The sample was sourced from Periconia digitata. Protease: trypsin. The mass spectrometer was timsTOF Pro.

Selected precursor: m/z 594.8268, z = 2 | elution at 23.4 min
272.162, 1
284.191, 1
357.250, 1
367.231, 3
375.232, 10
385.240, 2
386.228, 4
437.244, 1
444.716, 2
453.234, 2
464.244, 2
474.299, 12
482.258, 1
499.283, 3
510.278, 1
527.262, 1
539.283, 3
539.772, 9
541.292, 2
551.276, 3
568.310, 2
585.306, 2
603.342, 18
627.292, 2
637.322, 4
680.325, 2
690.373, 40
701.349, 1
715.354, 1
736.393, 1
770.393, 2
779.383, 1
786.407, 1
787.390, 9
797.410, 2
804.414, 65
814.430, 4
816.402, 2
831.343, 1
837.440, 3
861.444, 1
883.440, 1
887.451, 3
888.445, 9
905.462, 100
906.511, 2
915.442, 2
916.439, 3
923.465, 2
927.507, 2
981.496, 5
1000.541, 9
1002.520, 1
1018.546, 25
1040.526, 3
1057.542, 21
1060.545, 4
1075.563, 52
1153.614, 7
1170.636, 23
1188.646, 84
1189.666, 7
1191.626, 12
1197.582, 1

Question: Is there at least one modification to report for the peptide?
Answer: Modifications to report: none.

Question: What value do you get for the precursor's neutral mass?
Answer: 1187.639 Da, found by subtracting 1.00728 from the m/z and multiplying the difference by 2.

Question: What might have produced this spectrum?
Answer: IGLTNSEVLSR 0.99

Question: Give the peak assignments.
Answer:
mz,ion
375.232,y3
474.299,y4
603.342,y5
690.373,y6
804.414,y7
905.462,y8
453.234,y8(2+)
1018.546,y9
1075.563,y10
284.191,b3
385.240,b4
499.283,b5
715.354,b7
814.430,b8
927.507,b9
786.407,y7-18
787.390,y7-17
887.451,y8-18
444.716,y8-17(2+)
1000.541,y9-18
367.231,b4-18
482.258,b5-17
568.310,b6-18
1188.646,precursor